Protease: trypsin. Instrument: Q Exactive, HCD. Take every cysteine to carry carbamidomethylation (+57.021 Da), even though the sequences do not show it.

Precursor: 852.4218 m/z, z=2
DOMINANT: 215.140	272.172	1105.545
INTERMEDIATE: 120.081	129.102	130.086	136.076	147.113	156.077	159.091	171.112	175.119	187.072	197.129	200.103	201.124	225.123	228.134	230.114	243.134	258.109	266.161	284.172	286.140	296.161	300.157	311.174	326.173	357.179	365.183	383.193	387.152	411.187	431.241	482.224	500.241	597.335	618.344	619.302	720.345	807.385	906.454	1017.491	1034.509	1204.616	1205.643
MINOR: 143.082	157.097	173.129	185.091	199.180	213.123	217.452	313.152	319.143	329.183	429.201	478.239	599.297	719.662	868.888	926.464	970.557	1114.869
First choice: EIADAVAQVSTGMFHK [secure]
Formula: C74H118N20O24S | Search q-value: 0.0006 | Observed mass: 1702.829 Da | Residues whose order the peaks leave open: E1-I2, A3-D4, G12-M13
Ions assigned:
y1	147.113
y2	284.172
y3	431.241
y5	619.302
y6	720.345
y7	807.385
y8	906.454
y9	1034.509
y10	1105.545
y11	1204.616
b2	243.134
b4	429.201
b5	500.241
b6	599.297
y1-H2O	129.102
y1-NH3	130.086
y2-H2O	266.161
y9-NH3	1017.491
b2-H2O	225.123
b3-H2O	296.161
b4-H2O	411.187
b5-H2O	482.224
a2	215.140
int. AV	171.112
int. AD	187.072
int. AQ	200.103
int. QV	228.134
int. ADA	258.109
int. DAV	286.140
int. IAD	300.157
int. ADAV	357.179
imm. F	120.081